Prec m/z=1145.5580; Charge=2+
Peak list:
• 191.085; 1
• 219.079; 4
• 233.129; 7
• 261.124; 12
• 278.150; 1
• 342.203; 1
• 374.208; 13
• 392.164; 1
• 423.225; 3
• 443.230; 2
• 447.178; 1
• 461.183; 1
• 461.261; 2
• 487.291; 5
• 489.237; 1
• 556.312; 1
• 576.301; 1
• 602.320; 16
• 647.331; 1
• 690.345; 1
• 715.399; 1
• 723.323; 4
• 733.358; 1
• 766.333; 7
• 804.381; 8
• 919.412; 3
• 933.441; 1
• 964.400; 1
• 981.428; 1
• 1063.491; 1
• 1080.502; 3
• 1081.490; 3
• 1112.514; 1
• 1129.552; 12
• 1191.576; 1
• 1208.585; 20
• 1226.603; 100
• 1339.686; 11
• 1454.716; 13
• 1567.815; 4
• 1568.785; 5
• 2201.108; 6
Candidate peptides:
1. SMMPYLLDLPPLDNNDNTVK: 99%
Theoretical neutral mass: 2289.1021 Da
Intensity explained: 85%
Bonds covered: 11 of 19
Protein match: ATPase family AAA domain-containing protein 3A homolog (LOC113495539, A0A7E5VP72)
Residues: 579-598
Taxon: Trichoplusia ni
Residues whose order the peaks leave open: S1-M2, M3-P4, Y5-L6, P11-L12, D16-K20
Fragment matches: 576.301 [y5]; 690.345 [y6]; 804.381 [y7]; 919.412 [y8]; 1129.552 [y10]; 1226.603 [y11]; 1339.686 [y12]; 1454.716 [y13]; 1567.815 [y14]; 219.079 [b2]; 447.178 [b4]; 723.323 [b6]; 1112.514 [y10-NH3]; 1208.585 [y11-H2O]; 191.085 [a2]; 233.129 [PY-CO internal]; 261.124 [PY internal]; 342.203 [LLD internal]; 374.208 [PYL internal]; 392.164 [MPY internal]; 423.225 [DLPP internal]; 487.291 [PYLL internal]; 602.320 [PYLLD internal]

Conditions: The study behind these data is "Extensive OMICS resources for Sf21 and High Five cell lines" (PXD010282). Organisms in this study: Spodoptera frugiperda and Trichoplusia ni. Proteins were subjected to digestion with trypsin. Processing: isotope clusters collapsed and converted to charge 1; other peaks left as measured.